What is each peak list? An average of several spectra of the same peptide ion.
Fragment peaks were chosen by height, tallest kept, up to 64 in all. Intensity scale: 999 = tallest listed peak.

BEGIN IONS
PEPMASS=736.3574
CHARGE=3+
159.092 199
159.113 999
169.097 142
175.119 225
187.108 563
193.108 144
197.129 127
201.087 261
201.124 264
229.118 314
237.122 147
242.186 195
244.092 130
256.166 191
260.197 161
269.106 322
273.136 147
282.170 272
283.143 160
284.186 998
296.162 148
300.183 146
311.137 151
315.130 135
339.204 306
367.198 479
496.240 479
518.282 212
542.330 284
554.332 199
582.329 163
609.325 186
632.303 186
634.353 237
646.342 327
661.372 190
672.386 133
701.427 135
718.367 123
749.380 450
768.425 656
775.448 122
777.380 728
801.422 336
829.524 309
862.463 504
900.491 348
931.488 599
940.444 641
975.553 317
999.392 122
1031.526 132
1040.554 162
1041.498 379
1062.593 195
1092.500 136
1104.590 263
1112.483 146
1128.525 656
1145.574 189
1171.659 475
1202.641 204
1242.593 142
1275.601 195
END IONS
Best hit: SVIKN(deam)PEYFSTYMQEELK
Reliability: 0.99
PTMs: deamidation on N5 | Chemical formula: C100H151N21O33S | Calculated mass: 2206.0504 Da | Share of listed intensity explained: 28% | From protein: Uncharacterized protein YoaC (yoaC, P64490) | Protein positions: 79-96 | Taxon: Escherichia coli
Peak assignments: 159.113 is a2 | 169.097 is b2-H2O | 187.108 is b2 | 242.186 is y2-H2O | 260.197 is y2 | 518.282 is y4 | 646.342 is y5 | 777.380 is y6 | 940.444 is y7 | 1041.498 is y8 | 1128.525 is y9 | 1275.601 is y10

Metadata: Sample from Escherichia coli. Fragmentation method: HCD.